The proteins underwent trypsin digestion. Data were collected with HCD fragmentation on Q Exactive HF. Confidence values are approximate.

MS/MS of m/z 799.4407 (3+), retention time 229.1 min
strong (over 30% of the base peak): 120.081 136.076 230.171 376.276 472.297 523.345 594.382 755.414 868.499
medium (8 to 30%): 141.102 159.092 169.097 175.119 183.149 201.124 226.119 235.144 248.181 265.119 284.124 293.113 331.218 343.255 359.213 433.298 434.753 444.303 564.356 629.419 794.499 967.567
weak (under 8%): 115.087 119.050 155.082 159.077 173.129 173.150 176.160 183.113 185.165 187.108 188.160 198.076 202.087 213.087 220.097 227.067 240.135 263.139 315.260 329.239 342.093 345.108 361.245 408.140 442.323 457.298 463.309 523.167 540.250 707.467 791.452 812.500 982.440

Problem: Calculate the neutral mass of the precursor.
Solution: Result 2395.300 Da; calc: (m/z − 1.00728) × 3.

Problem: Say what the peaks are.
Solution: 376.28 is y1, 523.35 is y2, 594.38 is y3, 707.47 is y4, 794.50 is y5, 359.21 is b1, 472.30 is b2, 755.41 is b5, 868.50 is b6, 967.57 is b7, 331.22 is a1, 444.30 is a2, 141.10 is int(PA-28), 169.10 is int(PA), 173.13 is int(IS-28), 183.11 is int(IS-18), 201.12 is int(IS), 235.14 is int(VY-28), 263.14 is int(VY), 265.12 is int(YE-28), 284.12 is int(PAD), 293.11 is int(YE), 408.14 is int(YED), 523.17 is int(YEDD), 120.08 is immonium F, 136.08 is immonium Y, 230.17 is tag ion

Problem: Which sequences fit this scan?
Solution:
1. [TMT6plex]-EIPADIVYEDDISLAFK[TMT6plex] [99%]